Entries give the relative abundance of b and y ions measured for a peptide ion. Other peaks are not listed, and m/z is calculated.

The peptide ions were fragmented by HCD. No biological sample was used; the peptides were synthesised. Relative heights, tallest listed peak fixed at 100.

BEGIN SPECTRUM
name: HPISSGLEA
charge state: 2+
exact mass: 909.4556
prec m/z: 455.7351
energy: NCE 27
| peak_mz | Intensity | Annotation |
| :--- | :--- | :--- |
| 219.10 | 12 | y2 |
| 235.12 | 12 | b2 |
| 579.29 | 69 | b6 |
| 692.37 | 100 | b7 |
| 821.42 | 36 | b8 |
END SPECTRUM

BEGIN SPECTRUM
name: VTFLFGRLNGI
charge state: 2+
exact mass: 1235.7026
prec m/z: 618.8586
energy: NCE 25
| peak_mz | Intensity | Annotation |
| :--- | :--- | :--- |
| 132.10 | 2 | y1 |
| 189.12 | 8 | y2 |
| 201.12 | 39 | b2 |
| 303.17 | 7 | y3 |
| 348.19 | 29 | b3 |
| 388.72 | 3 | y7(2+) |
| 411.24 | 1 | b7(2+) |
| 416.25 | 2 | y4 |
| 445.27 | 5 | y8(2+) |
| 461.28 | 19 | b4 |
| 467.78 | 1 | b8(2+) |
| 518.80 | 21 | y9(2+) |
| 524.80 | 3 | b9(2+) |
| 553.31 | 4 | b10(2+) |
| 569.32 | 5 | y10(2+) |
| 572.35 | 4 | y5 |
| 608.34 | 6 | b5 |
| 629.37 | 56 | y6 |
| 665.37 | 1 | b6 |
| 776.44 | 100 | y7 |
| 821.47 | 5 | b7 |
| 889.53 | 38 | y8 |
| 934.55 | 7 | b8 |
| 1036.59 | 44 | y9 |
| 1048.59 | 5 | b9 |
| 1105.62 | 2 | b10 |
| 1137.64 | 6 | y10 |
END SPECTRUM

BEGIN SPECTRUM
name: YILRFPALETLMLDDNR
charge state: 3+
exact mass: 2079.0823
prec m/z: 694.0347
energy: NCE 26
| peak_mz | Intensity | Annotation |
| :--- | :--- | :--- |
| 175.12 | 30 | y1 |
| 277.15 | 16 | b2 |
| 289.16 | 21 | y2 |
| 382.17 | 12 | y6(2+) |
| 519.22 | 58 | y4 |
| 546.34 | 13 | b4 |
| 552.32 | 23 | b9(2+) |
| 602.84 | 32 | b10(2+) |
| 632.30 | 90 | y5 |
| 763.34 | 100 | y6 |
| 767.88 | 17 | y13(2+) |
| 861.50 | 31 | b7 |
| 902.47 | 14 | y15(2+) |
| 959.02 | 17 | y16(2+) |
| 974.58 | 17 | b8 |
| 977.47 | 24 | y8 |
| 1103.62 | 25 | b9 |
| 1204.67 | 17 | b10 |
| 1219.60 | 15 | y10 |
| 1317.76 | 16 | b11 |
END SPECTRUM

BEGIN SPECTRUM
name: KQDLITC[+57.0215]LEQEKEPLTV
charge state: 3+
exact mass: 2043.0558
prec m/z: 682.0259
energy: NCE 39
| peak_mz | Intensity | Annotation |
| :--- | :--- | :--- |
| 118.09 | 48 | y1 |
| 219.13 | 100 | y2 |
| 257.16 | 11 | b2 |
| 350.21 | 3 | b6(2+) |
| 372.19 | 19 | b3 |
| 429.27 | 19 | y4 |
| 430.22 | 2 | b7(2+) |
| 485.27 | 39 | b4 |
| 551.28 | 3 | b9(2+) |
| 558.31 | 4 | y5 |
| 598.36 | 41 | b5 |
| 686.41 | 6 | y6 |
| 699.40 | 15 | b6 |
| 808.40 | 18 | b13(2+) |
| 815.45 | 5 | y7 |
| 859.43 | 27 | b7 |
| 972.52 | 11 | b8 |
| 1101.56 | 13 | b9 |
| 1229.62 | 6 | b10 |
| 1358.66 | 5 | b11 |
END SPECTRUM